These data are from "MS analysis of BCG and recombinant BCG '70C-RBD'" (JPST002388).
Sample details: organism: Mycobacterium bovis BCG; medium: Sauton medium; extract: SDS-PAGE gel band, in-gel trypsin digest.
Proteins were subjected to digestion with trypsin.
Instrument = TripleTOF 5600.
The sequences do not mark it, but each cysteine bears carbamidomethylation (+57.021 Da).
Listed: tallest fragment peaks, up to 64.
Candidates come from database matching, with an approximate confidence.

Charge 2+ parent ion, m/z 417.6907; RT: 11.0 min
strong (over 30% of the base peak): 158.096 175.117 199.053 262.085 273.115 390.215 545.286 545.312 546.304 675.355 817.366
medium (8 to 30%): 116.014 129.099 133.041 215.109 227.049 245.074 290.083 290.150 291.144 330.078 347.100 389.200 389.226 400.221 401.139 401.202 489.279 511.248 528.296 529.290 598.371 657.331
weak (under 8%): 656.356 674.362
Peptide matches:
- CEGVVDR | 0.99
Modified residues: only the fixed ones; Chemical formula: C32H55N11O13S; Calculated mass: 833.3702 Da; Mass error: -4.0 ppm; Matched intensity: 44%; Cleavages seen: 6 of 6; Measured neutral mass: 833.367 Da; Stretches of unproven order: none
Fragment matches: 175.117 [y1]; 290.150 [y2]; 389.226 [y3]; 545.312 [y5]; 674.362 [y6]; 290.083 [b2]; 347.100 [b3]; 158.096 [y1-NH3]; 273.115 [y2-NH3]; 528.296 [y5-NH3]; 656.356 [y6-H2O]; 657.331 [y6-NH3]; 133.041 [a1]; 262.085 [a2]; 215.109 [internal-VD]